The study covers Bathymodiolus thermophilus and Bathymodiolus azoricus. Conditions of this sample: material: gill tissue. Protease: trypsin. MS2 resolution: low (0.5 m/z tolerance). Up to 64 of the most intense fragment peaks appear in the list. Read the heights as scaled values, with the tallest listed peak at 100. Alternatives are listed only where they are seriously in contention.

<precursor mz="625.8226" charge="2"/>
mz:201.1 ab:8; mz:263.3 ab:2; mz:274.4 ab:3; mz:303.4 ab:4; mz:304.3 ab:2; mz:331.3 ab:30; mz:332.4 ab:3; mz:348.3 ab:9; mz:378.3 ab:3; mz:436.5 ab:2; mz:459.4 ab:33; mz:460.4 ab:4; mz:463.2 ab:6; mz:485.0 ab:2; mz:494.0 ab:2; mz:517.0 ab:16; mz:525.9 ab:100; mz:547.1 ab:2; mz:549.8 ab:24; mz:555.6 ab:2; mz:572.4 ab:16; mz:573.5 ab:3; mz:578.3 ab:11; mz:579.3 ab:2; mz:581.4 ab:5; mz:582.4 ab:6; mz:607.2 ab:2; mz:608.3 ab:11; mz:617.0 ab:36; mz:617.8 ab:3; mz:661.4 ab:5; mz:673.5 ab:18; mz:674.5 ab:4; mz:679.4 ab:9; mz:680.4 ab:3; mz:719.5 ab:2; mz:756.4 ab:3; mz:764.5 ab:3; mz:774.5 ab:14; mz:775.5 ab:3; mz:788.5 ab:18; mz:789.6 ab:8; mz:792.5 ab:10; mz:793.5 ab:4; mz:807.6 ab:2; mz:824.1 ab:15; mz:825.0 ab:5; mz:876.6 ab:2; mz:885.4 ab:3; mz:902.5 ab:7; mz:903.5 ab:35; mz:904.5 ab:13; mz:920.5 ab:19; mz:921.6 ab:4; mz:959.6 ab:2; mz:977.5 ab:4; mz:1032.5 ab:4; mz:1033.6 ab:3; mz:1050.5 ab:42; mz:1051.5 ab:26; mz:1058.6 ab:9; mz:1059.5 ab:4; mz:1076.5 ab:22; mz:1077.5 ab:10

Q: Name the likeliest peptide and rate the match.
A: SLFDDTIQGVR (confidence 99%)

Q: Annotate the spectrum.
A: 274.4 is y2, 331.3 is y3, 459.4 is y4, 572.4 is y5, 673.5 is y6, 788.5 is y7, 903.5 is y8, 1050.5 is y9, 525.9 is y9^2+, 582.4 is y10^2+, 201.1 is b2, 348.3 is b3, 463.2 is b4, 578.3 is b5, 679.4 is b6, 792.5 is b7, 920.5 is b8, 977.5 is b9, 1076.5 is b10, 885.4 is y8-H2O, 1032.5 is y9-H2O, 517.0 is y9-H2O^2+, 661.4 is b6-H2O, 774.5 is b7-H2O, 902.5 is b8-H2O, 959.6 is b9-H2O, 1058.6 is b10-H2O, 764.5 is a7, 617.0 is parent-H2O^2+, 460.4 is y4 13C, 573.5 is y5 13C, 579.3 is b5 13C, 674.5 is y6 13C, 680.4 is b6 13C, 775.5 is b7-H2O 13C, 789.6 is y7 13C, 793.5 is b7 13C, 904.5 is y8 13C, 921.6 is b8 13C, 1051.5 is y9 13C, 1077.5 is b10 13C

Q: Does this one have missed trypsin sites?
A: Missed sites: 0.

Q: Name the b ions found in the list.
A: b2, b3, b4, b5, b6, b7, b8, b9 and b10.

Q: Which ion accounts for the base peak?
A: The ion at m/z 525.9 is y9^2+, corresponding to the last 9 residues (FDDTIQGVR), charge 2+.

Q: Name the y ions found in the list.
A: y2, y3, y4, y5, y6, y7, y8, y9 and y10.